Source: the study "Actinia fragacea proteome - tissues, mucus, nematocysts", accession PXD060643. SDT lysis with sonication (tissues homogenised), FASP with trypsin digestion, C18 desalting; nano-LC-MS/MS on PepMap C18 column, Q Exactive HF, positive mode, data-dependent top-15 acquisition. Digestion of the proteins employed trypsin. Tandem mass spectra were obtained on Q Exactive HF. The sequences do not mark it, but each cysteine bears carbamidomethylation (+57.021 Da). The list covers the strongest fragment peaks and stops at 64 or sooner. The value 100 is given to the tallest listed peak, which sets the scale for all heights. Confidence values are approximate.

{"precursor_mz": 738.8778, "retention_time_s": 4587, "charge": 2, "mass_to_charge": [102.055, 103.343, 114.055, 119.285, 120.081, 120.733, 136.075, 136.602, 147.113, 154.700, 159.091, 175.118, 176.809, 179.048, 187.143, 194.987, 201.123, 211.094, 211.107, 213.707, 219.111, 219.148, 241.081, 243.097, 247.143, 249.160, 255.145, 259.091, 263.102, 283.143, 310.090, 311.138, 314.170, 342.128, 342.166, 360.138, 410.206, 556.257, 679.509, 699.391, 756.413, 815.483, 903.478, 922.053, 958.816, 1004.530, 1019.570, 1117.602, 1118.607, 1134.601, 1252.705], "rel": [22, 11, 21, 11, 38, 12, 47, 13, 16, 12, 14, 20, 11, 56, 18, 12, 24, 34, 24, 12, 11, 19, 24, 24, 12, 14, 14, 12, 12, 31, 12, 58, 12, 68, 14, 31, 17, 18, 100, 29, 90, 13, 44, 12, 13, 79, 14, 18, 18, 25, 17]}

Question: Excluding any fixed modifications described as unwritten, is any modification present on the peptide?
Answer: Yes - acetylation on the N-terminus.

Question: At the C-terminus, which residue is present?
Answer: Arginine (R).

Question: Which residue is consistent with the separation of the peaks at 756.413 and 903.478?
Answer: Observed 147.065, residue mass 147.068, matched to phenylalanine (F).

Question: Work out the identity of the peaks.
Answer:
| m/z | ion |
|---|---|
| 756.413 | y6 |
| 1004.530 | y8 |
| 342.128 | b3-H2O |
| 903.478 | y7 |
| 120.081 | Imm-F |
| 360.138 | b3 |
| 699.391 | y5 |
| 241.081 | b2-H2O |
| 102.055 | a1 |
| 175.118 | y1 |
| 1117.602 | y9 |
| 1118.607 | y9 M+1 |
| 556.257 | b5-H2O |
| 159.091 | Imm-W |
| 259.091 | b2 |

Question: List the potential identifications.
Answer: [Acetyl]-SETLTFGPQWLR [99%]

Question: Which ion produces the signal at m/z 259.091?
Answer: m/z 259.091 is identified as b2, representing the first 2 residues (SE), charge 1+.

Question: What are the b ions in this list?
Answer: b2 and b3.

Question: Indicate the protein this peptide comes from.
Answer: GRB10-interacting GYF protein 2-like isoform X1 (LOC116305940, A0A6P8IWM8, Actinia tenebrosa), residues 2 to 13.

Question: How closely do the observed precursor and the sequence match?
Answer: The expected m/z is 738.8777, making the error +0.1 ppm.